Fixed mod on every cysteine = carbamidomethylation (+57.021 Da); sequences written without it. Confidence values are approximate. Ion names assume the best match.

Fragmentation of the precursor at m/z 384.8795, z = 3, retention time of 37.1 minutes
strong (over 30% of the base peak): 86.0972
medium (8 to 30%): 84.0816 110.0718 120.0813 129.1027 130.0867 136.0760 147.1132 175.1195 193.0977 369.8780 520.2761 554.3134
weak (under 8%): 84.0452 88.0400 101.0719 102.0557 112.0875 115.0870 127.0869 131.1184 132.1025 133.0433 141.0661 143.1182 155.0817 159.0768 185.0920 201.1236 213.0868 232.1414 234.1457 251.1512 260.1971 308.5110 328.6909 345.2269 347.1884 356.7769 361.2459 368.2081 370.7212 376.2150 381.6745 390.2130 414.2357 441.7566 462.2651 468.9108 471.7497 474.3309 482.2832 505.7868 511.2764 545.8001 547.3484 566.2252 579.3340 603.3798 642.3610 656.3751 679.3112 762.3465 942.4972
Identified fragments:
  147.1132 y1+ +K
  260.1971 y2+ +L
  361.2459 y3+ +T
  474.3309 y4+ +I
  603.3798 y5+ +E
  370.7212 y6++ +H
  414.2357 y7++ +S
  942.4972 y8+ +D
  471.7497 y8++
  520.2761 y9++ +P
  347.1884 y9+++
  679.3112 b6+
  129.1027 y1-H2O+
  130.0867 y1-NH3+
  511.2764 y9-H2O++
  185.0920 internal-PD-CO
  213.0868 internal-PD
  566.2252 internal-PDSHE
  84.0452 immonium E-H2O
  84.0816 immonium K-NH3
  86.0972 immonium L/I
  88.0400 immonium D
  102.0557 immonium E
  110.0718 immonium H
Candidates, best first: {"IPDSHEITLK": "confident"}
Formula: C51H85N13O17
Calculated monoisotopic mass: 1151.6186 Da
Precursor error: -1.7 ppm
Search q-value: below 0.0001
Source protein: WD repeat-containing protein 70 (WDR70, Q9NW82)
Taxon: Homo sapiens
Observed mass: 1151.617 Da
Residues whose order the peaks leave open: none

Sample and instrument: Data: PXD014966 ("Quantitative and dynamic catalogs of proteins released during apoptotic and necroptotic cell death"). The sample is from Homo sapiens. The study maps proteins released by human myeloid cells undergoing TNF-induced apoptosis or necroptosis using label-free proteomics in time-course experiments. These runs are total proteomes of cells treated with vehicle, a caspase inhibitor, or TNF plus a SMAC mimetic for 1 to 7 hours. Recorded for this sample: treatment: vehicle (DMSO); time: 7 h; method: label-free. Cleaved with trypsin. Fragmentation method: HCD.